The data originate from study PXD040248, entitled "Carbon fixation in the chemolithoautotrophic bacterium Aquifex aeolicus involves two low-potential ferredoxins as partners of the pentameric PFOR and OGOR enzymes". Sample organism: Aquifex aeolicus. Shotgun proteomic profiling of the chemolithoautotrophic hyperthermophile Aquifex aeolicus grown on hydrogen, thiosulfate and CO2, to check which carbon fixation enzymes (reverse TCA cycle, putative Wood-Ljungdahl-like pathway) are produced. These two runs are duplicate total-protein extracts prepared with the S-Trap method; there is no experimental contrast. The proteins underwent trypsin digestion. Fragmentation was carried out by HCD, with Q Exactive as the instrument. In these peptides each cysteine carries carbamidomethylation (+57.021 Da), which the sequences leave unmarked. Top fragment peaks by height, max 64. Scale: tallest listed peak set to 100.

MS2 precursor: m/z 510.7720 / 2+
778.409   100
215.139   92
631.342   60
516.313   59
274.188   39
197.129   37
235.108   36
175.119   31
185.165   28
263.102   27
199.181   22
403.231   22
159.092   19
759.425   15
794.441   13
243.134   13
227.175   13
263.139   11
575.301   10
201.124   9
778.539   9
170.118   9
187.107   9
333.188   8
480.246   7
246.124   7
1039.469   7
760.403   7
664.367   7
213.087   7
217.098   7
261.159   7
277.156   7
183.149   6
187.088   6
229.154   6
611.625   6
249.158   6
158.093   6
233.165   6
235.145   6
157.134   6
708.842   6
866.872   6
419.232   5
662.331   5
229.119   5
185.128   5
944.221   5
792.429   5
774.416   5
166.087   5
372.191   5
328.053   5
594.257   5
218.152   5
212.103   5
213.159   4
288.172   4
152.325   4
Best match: EIFDLEVR
Certainty: very strong
Competing matches: n/a
Bonds covered: 6 of 7
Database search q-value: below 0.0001
Protein: Archaemetzincin (aq_459, O66764)
Location: 26-33
Observed mass: 1019.529 Da
Peak annotations:
* 175.119 = y1
* 274.188 = y2
* 403.231 = y3
* 516.313 = y4
* 631.342 = y5
* 778.409 = y6
* 243.134 = b2
* 158.093 = y1-NH3
* 760.403 = y6-H2O
* 372.191 = b3-H2O
* 215.139 = a2
* 201.124 = DL-CO internal
* 229.119 = DL internal
* 233.165 = IF-CO internal
* 235.108 = FD-CO internal
* 261.159 = IF internal
* 263.102 = FD internal